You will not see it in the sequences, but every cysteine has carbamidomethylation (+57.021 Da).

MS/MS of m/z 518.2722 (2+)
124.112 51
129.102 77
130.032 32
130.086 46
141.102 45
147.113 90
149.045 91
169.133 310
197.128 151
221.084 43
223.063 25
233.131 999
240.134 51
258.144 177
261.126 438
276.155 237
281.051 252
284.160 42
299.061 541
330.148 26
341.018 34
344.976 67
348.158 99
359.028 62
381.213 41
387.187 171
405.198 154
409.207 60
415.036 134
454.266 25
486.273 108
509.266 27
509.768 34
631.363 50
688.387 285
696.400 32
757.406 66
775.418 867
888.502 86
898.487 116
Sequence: M[Oxidation]LSGLIEEK
Probability correct: 0.99
Theoretical neutral mass: 1034.5318 Da; Error: -1.9 ppm; Explained intensity: 68%; Cleavages seen: 7 of 8; Protein: Melanoma inhibitory activity protein 2 (MIA2, Q96PC5); Species: Homo sapiens; Measured neutral mass: 1034.530 Da
Peak identities: y1 (147.113) | y2 (276.155) | y3 (405.198) | y5 (631.363) | y6 (688.387) | y7 (775.418) | y8 (888.502) | b2 (261.126) | b3 (348.158) | y1-H2O (129.102) | y1-NH3 (130.086) | y2-H2O (258.144) | y3-H2O (387.187) | y7-H2O (757.406) | b2-CH4SO (197.128) | b3-CH4SO (284.160) | b3-H2O (330.148) | b5-CH4SO (454.266) | a2 (233.131) | prec-CH4SO 2+ (486.273) | prec-H2O 2+ (509.266) | prec-H2O 2+ iso1 (509.768)

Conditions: Organism(s): Homo sapiens. Fragmentation mode: HCD.